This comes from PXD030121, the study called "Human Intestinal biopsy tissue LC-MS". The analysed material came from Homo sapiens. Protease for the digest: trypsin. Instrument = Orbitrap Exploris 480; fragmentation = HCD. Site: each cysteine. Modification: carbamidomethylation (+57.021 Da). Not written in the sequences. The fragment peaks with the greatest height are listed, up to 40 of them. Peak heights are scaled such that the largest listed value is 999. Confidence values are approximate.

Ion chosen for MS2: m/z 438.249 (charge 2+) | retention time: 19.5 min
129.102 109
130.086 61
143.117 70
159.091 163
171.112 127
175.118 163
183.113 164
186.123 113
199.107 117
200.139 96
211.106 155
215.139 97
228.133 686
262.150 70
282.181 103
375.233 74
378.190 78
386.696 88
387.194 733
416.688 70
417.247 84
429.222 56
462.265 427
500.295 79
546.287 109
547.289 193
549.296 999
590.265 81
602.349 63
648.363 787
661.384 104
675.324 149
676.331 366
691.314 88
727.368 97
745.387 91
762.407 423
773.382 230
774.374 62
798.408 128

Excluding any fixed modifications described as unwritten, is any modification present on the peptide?
No reportable modification.

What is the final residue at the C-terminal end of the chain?
Arginine (R).

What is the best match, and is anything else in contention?
- LNVSSISR (prob. 0.99)

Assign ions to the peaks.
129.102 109 ?
130.086 61 ?
143.117 70 ?
159.091 163 ?
171.112 127 ?
175.118 163 y1+
183.113 164 ?
186.123 113 ?
199.107 117 ?
200.139 96 a2+
211.106 155 b2-NH3+
215.139 97 ?
228.133 686 b2+
262.150 70 y2+
282.181 103 ?
375.233 74 y3+
378.190 78 ?
386.696 88 ?
387.194 733 ?
416.688 70 ?
417.247 84 ?
429.222 56 ?
462.265 427 y4+
500.295 79 ?
546.287 109 ?
547.289 193 ?
549.296 999 y5+
590.265 81 ?
602.349 63 ?
648.363 787 y6+
661.384 104 ?
675.324 149 ?
676.331 366 ?
691.314 88 ?
727.368 97 ?
745.387 91 y7-NH3+
762.407 423 y7+
773.382 230 ?
774.374 62 ?
798.408 128 ?

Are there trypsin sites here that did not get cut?
There are none.

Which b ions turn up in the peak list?
b2.